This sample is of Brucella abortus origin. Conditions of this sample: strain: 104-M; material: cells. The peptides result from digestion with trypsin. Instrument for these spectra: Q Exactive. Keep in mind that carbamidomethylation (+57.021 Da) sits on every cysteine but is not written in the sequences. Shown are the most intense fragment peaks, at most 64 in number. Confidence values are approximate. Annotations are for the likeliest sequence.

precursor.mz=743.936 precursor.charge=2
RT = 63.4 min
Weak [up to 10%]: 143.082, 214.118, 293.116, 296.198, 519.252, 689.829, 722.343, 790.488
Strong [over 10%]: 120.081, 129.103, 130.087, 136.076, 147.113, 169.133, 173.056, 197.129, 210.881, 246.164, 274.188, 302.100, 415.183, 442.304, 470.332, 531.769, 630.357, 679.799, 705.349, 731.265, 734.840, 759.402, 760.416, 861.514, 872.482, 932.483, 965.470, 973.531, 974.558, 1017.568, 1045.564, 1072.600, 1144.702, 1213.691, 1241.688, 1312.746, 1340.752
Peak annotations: none made
Likeliest peptide: not identified
Measured neutral mass: 1485.857 Da